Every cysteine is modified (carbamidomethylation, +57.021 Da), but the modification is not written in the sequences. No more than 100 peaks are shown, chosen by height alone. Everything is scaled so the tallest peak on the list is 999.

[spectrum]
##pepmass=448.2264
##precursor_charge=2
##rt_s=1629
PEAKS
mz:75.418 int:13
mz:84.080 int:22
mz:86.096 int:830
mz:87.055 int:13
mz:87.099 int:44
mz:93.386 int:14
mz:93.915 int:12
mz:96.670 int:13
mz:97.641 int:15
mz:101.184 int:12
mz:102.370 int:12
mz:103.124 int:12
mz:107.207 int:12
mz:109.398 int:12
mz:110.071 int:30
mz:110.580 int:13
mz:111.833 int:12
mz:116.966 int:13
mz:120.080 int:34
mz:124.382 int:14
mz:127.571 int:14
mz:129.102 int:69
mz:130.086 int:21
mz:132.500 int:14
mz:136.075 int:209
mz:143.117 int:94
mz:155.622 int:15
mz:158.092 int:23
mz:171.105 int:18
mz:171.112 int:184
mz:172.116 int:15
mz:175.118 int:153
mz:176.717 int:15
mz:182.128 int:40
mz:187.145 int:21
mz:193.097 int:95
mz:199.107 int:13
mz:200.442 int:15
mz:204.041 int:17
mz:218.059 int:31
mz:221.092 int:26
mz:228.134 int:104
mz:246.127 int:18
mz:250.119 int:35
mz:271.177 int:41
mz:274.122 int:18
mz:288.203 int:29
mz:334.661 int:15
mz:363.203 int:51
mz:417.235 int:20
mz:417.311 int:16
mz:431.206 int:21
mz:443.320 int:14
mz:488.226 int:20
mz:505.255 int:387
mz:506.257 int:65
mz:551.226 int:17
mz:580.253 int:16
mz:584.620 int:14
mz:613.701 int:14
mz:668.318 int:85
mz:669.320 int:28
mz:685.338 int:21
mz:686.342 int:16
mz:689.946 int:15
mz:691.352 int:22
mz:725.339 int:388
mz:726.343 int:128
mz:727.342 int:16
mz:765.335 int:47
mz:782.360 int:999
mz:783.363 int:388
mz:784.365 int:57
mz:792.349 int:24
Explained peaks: 175.118 y1, 288.203 y2, 505.255 y4, 668.318 y5, 334.661 y5(2+), 725.339 y6, 782.360 y7, 171.112 b2, 228.134 b3, 158.092 y1-NH3, 271.177 y2-NH3, 431.206 y3-NH3, 488.226 y4-NH3, 765.335 y7-NH3, 143.117 a2, 193.097 int GY-CO, 218.059 int GC, 221.092 int GY, 246.127 int CL-CO, 274.122 int CL, 86.096 imm L/I, 136.075 imm Y, 87.099 imm L/I M+1, 172.116 b2 M+1, 506.257 y4 M+1, 669.320 y5 M+1, 726.343 y6 M+1, 727.342 y6 M+2, 783.363 y7 M+1, 784.365 y7 M+2
Call: LGGYGCLR (very high)
Formula: C38H62N12O11S
Calculated monoisotopic mass: 894.4382 Da
Intensity explained: 84%
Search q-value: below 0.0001

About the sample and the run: The sample was sourced from Prevotella intermedia ATCC 25611 = DSM 20706. The protein sample was treated with trypsin for digestion. Spectra from Orbitrap Fusion Lumos.